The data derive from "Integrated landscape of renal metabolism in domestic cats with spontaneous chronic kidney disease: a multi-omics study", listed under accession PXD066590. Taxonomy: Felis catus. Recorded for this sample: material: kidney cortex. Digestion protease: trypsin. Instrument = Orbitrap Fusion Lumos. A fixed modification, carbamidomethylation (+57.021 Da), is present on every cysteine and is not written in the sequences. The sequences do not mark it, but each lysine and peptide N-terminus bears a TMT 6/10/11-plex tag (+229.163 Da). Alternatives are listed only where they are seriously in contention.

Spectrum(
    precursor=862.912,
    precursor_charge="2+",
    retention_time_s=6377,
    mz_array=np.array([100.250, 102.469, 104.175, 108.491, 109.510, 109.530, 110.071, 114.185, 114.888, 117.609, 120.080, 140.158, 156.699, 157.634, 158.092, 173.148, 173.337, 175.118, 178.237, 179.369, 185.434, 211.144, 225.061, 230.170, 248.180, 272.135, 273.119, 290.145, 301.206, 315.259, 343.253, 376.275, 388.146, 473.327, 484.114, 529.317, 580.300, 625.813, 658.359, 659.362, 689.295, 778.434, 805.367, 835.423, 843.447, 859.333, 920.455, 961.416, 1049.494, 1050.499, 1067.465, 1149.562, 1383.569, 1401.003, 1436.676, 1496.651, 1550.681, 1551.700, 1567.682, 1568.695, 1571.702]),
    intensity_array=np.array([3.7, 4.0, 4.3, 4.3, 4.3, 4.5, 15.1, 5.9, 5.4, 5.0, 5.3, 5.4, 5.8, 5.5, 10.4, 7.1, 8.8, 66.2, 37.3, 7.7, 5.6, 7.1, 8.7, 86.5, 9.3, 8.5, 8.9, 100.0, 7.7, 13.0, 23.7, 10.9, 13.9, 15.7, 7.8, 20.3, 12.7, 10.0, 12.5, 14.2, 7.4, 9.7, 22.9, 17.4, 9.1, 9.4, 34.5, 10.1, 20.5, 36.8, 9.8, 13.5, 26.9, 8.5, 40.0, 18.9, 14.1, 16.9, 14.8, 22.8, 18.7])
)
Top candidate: LGEEFDEVTADDR
Probability: 99%
Lower-ranked matches: none in contention
Mods: only the fixed ones
Calculated monoisotopic mass: 1723.8104 Da
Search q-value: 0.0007
Taxon: Felis catus
Matched peaks: {"y1+": 175.118, "y2+": 290.145, "y7+": 805.367, "y9+": 1067.465, "b1+": 343.253, "b3+": 529.317, "b4+": 658.359, "b6+": 920.455, "b7+": 1049.494, "y1-NH3+": 158.092, "y2-H2O+": 272.135, "y2-NH3+": 273.119, "y3-NH3+": 388.146, "a1+": 315.259, "Imm-F": 120.080, "intact tag": 230.170}